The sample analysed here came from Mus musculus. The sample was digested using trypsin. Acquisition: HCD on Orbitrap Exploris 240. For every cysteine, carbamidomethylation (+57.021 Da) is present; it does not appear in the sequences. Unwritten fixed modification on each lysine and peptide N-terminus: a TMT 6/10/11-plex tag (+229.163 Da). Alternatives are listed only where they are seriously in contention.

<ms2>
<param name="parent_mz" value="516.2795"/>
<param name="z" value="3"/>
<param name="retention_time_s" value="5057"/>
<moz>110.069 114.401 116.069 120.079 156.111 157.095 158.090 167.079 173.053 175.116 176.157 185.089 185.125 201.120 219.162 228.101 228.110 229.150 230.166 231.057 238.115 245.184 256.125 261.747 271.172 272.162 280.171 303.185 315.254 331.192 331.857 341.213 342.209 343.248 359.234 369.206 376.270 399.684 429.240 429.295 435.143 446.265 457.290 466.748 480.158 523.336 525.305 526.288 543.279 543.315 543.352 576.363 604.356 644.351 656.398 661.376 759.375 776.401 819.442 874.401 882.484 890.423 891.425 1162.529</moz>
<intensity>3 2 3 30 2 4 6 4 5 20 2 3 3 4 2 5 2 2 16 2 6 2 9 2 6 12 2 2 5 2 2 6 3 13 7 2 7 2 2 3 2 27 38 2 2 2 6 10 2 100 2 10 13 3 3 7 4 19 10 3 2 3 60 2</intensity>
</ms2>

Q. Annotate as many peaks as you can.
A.
- immonium F, 120.079
- internal PS-CO, 157.095
- y1-NH3, 158.090
- internal PS-H2O, 167.079
- internal GD, 173.053
- y1, 175.116
- internal PS, 185.089
- internal AL, 185.125
- cleaved tag, 230.166
- internal DD, 231.057
- internal PSA-H2O, 238.115
- internal PSA, 256.125
- y2-NH3, 271.172
- y5^2, 272.162
- a1, 315.254
- y3-NH3, 342.209
- b1, 343.248
- y3, 359.234
- internal IPSA, 369.206
- y4-NH3, 429.240
- a2, 429.295
- internal FGDD, 435.143
- y4, 446.265
- b2, 457.290
- y5-H2O, 525.305
- y5-NH3, 526.288
- y5, 543.315
- a3, 576.363
- b3, 604.356
- b4-NH3, 644.351
- y6, 656.398
- b4, 661.376
- b5-NH3, 759.375
- b5, 776.401
- b6-NH3, 874.401
- b6, 891.425

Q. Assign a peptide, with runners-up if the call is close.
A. LNFGDDIPSALR (confidence 0.99)

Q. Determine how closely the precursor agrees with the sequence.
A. Error in ppm: -12.1 (calculated m/z 516.2857).

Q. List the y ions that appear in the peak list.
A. y1, y3, y4, y5 and y6.